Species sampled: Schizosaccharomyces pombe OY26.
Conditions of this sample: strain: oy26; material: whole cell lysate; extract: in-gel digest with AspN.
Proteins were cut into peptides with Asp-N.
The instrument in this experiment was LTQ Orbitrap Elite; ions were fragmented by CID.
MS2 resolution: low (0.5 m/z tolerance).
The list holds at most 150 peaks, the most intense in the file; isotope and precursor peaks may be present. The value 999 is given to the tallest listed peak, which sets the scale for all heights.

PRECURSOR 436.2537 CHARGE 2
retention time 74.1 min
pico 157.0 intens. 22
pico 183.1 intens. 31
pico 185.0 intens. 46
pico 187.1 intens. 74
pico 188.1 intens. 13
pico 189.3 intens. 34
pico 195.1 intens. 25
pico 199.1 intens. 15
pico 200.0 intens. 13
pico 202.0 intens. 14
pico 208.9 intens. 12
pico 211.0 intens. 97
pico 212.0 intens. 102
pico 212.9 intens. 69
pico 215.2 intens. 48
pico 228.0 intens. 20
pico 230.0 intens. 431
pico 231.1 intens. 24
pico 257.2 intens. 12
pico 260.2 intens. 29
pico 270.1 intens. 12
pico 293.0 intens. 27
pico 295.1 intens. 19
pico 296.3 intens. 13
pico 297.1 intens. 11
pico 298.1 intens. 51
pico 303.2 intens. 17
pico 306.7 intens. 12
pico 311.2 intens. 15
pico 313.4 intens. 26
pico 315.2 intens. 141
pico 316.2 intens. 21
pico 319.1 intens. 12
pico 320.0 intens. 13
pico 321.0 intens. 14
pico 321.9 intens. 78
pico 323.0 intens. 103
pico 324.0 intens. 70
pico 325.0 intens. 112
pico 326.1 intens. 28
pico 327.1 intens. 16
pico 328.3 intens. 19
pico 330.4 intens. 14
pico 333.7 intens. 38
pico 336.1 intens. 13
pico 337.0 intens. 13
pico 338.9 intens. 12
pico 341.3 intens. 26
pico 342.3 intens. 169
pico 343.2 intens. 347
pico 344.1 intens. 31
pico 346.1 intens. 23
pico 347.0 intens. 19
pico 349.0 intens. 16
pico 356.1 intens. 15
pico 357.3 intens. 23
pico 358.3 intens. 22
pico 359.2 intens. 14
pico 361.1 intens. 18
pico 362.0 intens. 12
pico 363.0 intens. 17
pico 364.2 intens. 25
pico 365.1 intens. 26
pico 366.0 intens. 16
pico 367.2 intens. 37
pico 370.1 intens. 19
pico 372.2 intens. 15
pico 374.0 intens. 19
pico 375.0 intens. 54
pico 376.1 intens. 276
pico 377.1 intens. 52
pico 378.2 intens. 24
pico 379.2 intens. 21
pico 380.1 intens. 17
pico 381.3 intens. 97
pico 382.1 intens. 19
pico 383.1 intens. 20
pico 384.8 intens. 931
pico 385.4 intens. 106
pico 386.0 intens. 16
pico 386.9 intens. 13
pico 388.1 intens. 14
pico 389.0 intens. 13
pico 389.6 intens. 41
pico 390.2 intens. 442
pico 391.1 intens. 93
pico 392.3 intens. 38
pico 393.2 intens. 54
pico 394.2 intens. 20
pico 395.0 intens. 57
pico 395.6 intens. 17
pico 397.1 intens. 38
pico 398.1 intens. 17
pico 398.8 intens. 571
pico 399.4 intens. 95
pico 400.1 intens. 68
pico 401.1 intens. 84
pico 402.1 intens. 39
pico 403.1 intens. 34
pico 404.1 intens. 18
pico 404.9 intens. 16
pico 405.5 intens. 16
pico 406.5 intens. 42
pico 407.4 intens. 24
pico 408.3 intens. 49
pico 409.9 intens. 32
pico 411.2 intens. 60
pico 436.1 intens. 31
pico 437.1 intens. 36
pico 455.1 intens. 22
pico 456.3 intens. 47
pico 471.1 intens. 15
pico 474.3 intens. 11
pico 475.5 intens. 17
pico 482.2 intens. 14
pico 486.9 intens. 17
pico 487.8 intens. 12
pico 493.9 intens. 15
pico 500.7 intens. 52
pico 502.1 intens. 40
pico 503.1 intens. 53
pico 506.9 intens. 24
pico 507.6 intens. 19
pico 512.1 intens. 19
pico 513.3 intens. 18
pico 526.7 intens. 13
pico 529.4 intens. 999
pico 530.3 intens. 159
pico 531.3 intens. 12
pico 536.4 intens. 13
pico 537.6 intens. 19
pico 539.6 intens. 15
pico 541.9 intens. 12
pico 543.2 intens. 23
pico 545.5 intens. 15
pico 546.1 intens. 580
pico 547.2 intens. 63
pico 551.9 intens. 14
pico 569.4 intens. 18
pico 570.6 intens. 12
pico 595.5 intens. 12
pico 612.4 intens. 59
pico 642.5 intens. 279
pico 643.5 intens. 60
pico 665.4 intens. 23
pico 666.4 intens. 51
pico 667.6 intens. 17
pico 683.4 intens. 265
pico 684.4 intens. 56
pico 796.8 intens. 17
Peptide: DNIIRALG 99%
Mods: none | Calculated monoisotopic mass: 870.4923 Da | Error: +0.6 ppm | Bond coverage: 6 of 7 | Source protein: Actin cytoskeleton-regulatory complex protein sla1 (sla1, O13736) | Taxon: Schizosaccharomyces pombe
Explained peaks:
y2 189.3
b2-H2O 212.0
b2 230.0
y3 260.2
a3 315.2
b6 2+ 342.3
b3 343.2
b7 2+ 398.8
b4 456.3
y5 529.4
y5 iso1 530.3
b5 612.4
y6 642.5
y6 iso1 643.5
b6-H2O 665.4
b6-NH3 666.4
b6-NH3 iso1 667.6
b6 683.4
b6 iso1 684.4